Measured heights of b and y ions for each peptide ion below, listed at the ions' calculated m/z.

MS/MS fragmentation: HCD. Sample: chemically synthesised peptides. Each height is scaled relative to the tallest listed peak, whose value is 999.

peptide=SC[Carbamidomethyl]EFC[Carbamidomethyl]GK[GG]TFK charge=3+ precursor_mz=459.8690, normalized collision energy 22
<147.113, 340> = y1
<248.070, 999> = b2
<294.181, 310> = y2
<319.187, 160> = y4^2
<347.698, 160> = y5^2
<377.113, 400> = b3
<395.229, 579> = y3
<427.713, 509> = y6^2
<492.189, 60> = b7^2
<501.247, 599> = y7^2
<524.181, 300> = b4
<542.713, 50> = b8^2
<565.769, 919> = y8^2
<637.367, 220> = y4
<645.784, 569> = y9^2
<684.212, 100> = b5
<694.388, 949> = y5
<741.233, 60> = b6
<854.419, 310> = y6
<1001.487, 50> = y7

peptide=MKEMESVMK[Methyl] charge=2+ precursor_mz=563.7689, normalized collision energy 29
<161.128, 50> = y1
<260.143, 140> = b2
<292.169, 30> = y2
<389.185, 130> = b3
<478.269, 80> = y4
<498.249, 370> = y8^2
<520.226, 10> = b4
<607.312, 100> = y5
<738.352, 310> = y6
<835.369, 10> = b7
<867.395, 999> = y7
<995.490, 150> = y8

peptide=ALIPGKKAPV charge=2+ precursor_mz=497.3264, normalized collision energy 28
<185.128, 430> = b2
<215.139, 100> = y2
<286.176, 10> = y3
<298.213, 100> = b3
<348.724, 669> = y7^2
<405.266, 220> = y8^2
<414.271, 30> = y4
<542.366, 10> = y5
<599.388, 40> = y6
<696.440, 999> = y7
<708.477, 10> = b7
<779.514, 60> = b8
<809.524, 70> = y8

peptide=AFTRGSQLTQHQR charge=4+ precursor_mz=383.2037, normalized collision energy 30
<175.119, 490> = y1
<219.113, 120> = b2
<220.622, 260> = y3^2
<303.178, 410> = y2
<335.175, 140> = y5^2
<391.717, 110> = y6^2
<437.901, 549> = y11^3
<440.236, 999> = y3
<481.756, 100> = b9^2
<486.924, 300> = y12^3
<527.773, 40> = y9^2
<568.295, 819> = y4
<620.315, 30> = b6
<669.343, 819> = y5
<678.344, 180> = b12^2
<748.374, 30> = b7
<782.427, 130> = y6